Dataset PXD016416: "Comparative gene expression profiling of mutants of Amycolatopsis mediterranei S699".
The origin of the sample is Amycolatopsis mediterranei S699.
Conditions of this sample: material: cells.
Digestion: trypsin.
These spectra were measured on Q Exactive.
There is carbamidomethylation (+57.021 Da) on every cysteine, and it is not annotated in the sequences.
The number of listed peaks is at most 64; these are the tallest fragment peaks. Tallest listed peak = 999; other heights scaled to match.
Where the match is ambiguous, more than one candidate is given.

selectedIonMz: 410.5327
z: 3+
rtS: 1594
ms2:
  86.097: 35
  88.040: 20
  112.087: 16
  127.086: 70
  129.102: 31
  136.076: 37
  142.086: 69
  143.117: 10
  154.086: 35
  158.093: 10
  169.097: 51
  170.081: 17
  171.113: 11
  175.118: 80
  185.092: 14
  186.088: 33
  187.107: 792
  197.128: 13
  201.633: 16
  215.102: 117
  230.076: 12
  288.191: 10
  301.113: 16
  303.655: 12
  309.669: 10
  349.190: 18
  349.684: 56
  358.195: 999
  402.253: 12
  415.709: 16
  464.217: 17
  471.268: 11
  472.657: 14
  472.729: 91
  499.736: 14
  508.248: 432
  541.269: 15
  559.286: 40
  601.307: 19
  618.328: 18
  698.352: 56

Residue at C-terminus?
R, arginine.

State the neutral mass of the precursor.
First m/z − 1.00728, then × 3: 1228.576 Da.

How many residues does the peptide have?
Peptide length = 11 residues.

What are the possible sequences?
DVANDPSEARR
Assignment confidence: very strong
Not ruled out: none

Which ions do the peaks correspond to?
358.20 -> y6(2+), 187.11 -> a2, 508.25 -> y9(2+), 215.10 -> b2, 472.73 -> y8(2+), 175.12 -> y1, 698.35 -> y6-17, 349.68 -> y6-17(2+), 186.09 -> AN internal, 88.04 -> a1, 601.31 -> y5-17, 349.19 -> y6-18(2+), 618.33 -> y5, 464.22 -> y8-17(2+), 415.71 -> y7(2+), 301.11 -> AND internal, 112.09 -> imm R-17, 201.63 -> y3(2+), 541.27 -> PSEAR internal, 499.74 -> y9-17(2+), 185.09 -> PS internal, 230.08 -> ND internal, 402.25 -> y3, 171.11 -> VA internal, 143.12 -> VA-28 internal, 158.09 -> y1-17, 309.67 -> y5(2+)

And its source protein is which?
Bacterial EndoU nuclease domain-containing protein (RAM_47430, A0A9R0UF80), residues 32 to 42.